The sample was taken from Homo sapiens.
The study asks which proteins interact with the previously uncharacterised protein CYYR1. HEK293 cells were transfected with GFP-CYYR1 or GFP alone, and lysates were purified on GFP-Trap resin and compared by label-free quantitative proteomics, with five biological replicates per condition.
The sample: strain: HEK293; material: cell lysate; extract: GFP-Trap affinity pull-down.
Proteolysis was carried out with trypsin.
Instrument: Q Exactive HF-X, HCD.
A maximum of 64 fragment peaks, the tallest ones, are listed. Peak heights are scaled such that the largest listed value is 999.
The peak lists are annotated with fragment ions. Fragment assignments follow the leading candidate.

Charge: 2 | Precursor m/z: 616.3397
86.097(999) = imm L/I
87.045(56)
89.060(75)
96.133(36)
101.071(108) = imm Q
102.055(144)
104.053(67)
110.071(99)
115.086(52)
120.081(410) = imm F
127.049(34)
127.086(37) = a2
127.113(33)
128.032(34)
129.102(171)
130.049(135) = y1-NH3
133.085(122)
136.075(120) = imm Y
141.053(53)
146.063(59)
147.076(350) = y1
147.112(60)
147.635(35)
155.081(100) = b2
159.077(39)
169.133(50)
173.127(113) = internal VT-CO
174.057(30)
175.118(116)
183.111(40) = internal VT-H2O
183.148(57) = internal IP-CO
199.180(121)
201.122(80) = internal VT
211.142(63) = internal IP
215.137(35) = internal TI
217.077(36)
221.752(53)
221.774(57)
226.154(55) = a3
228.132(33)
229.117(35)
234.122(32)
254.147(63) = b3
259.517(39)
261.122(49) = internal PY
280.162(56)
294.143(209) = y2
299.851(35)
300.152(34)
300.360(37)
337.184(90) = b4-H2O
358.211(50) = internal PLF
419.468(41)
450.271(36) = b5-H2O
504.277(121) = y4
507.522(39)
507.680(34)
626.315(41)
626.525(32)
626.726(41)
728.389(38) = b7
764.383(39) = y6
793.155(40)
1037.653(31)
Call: GPVTIPYPLFQ (99%)
Chemical formula: C61H90N12O15 | Theoretical neutral mass: 1230.6649 Da | Mass error: -0.0 ppm | Intensity explained: 60% | Cleavages seen: 6 of 10 | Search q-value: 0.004 | Protein: General transcription factor II-I (GTF2I, P78347) | Precursor neutral mass: 1230.665 Da